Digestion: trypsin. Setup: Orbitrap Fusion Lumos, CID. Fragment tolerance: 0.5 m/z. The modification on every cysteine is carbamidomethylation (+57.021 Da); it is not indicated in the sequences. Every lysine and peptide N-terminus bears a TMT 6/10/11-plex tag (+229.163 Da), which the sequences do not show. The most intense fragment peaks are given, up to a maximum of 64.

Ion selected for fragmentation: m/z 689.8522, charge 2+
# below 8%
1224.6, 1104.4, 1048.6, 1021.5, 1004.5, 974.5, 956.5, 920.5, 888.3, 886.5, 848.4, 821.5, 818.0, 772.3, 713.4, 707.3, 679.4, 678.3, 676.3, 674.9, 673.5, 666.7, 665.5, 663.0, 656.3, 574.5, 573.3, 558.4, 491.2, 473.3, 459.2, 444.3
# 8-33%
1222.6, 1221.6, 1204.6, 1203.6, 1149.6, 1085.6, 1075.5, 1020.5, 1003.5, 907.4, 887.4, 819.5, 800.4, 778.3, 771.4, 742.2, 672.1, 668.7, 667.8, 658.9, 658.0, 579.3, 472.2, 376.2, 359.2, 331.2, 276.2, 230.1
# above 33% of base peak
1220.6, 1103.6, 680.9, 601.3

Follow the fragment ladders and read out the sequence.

The 2+ precursor at m/z 689.8522 corresponds to a neutral mass of 1377.690 Da.

y series, C-terminal end first, starting from the mass of water plus a proton (19.018):
y2 276.2: +257.2 = a gap (could be A + W, or C(+57.02) + P, or E + Q, or R + T, in either order)
y(n) 579.3: +303.1 = a gap (could be F + R, or M(+15.99) + R, in either order)
y(n) 707.3: +128.0 = Q
y(n) 778.3: +71.0 = A
y(n) 907.4: +129.1 = E
y(n) 1020.5: +113.1 = L/I
Gap from the last y ion to MH+: 358.2 = E with the terminal +229.16

b ions read from the N-terminal end; the starting point is a proton (1.007):
b1 359.2: +358.2 = E with the terminal +229.16
b2 472.2: +113.0 = L/I
b3 601.3: +129.1 = E
b5 800.4: +199.1 = a gap (could be A + Q, in either order)
b6 887.4: +87.0 = S
b7 974.5: +87.1 = S
b8 1103.6: +129.1 = E
b9 1204.6: +101.0 = T
The whole peptide (MH+ - H2O) lies 156.1 above the last b ion, matching R

The sequence assigned to this spectrum is ELEAQSSETR, and its computed mass is 1377.694 Da. The mass differences alone cannot distinguish L from I.

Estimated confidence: very high
Fragment annotation: y2 (276.2) | a1 (331.2) | b1 (359.2) | a2 (444.3) | b2 (472.2) | b2 isotope (473.3) | a3 (573.3) | y5 (579.3) | b3 (601.3) | precursor-H2O++ (680.9) | y6 (707.3) | y7 (778.3) | b5 (800.4) | b6 (887.4) | b6 isotope (888.3) | y8 (907.4) | b7-H2O (956.5) | b7 (974.5) | y9-NH3 (1003.5) | y9-NH3 isotope (1004.5) | y9 (1020.5) | y9 isotope (1021.5) | a8 (1075.5) | b8-H2O (1085.6) | b8 (1103.6) | b8 isotope (1104.4) | b9 (1204.6)